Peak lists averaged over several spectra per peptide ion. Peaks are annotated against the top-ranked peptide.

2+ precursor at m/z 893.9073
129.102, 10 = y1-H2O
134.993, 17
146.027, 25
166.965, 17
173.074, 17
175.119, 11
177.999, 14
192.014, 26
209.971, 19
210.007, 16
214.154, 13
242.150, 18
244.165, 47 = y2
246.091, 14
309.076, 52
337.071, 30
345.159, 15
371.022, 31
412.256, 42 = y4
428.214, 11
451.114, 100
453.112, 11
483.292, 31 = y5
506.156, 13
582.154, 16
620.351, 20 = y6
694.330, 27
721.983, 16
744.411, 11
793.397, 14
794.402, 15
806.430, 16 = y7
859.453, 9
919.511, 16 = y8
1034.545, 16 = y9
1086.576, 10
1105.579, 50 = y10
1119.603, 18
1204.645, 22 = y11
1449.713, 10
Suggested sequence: C(+119.00)VNM(+15.99)VADLWHAPAPK
Reliability: near certain
Alternative assignments: none in contention
Chemical formula: C77H119N21O22S3 | Monoisotopic mass: 1785.8001 Da | Intensity explained: 30% | Cleavages seen: 9 of 14

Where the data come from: Material from Escherichia coli was analysed. Fragmentation | HCD.